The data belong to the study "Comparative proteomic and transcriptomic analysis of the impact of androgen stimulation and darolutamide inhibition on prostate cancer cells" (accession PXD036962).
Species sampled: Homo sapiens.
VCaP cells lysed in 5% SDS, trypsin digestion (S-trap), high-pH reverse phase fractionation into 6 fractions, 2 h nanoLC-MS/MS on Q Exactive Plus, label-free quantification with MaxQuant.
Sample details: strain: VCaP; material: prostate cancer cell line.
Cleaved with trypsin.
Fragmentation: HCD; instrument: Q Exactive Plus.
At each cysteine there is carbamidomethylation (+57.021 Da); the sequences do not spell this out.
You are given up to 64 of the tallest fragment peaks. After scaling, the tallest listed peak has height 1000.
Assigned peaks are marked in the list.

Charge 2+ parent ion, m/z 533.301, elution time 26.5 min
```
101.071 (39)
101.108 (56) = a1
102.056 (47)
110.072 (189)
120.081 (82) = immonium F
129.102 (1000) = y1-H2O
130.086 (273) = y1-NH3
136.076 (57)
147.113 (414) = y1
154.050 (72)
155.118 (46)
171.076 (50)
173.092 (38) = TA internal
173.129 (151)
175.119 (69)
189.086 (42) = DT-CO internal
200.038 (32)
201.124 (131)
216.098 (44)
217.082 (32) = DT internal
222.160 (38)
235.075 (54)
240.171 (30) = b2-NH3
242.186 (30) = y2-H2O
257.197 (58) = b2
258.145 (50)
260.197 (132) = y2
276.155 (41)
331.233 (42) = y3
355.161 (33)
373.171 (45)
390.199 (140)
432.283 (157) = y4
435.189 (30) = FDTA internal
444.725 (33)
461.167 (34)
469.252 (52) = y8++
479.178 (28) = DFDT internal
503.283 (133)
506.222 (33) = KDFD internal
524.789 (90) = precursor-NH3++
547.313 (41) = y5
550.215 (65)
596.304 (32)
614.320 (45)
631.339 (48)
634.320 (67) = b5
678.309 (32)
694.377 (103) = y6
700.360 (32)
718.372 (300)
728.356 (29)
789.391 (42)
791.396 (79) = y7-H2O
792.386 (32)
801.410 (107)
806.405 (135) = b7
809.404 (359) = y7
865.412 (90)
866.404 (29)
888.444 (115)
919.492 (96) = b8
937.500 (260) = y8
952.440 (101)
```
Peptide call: KKDFDTALK
Estimated confidence: secure
Modifications: none
Molecular formula: C48H80N12O15
Backbone bonds with an ion: 8 of 8
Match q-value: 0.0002
Protein: Stress-induced-phosphoprotein 1 (STIP1, P31948)
Location: 238-246
Neutral mass: 1064.587 Da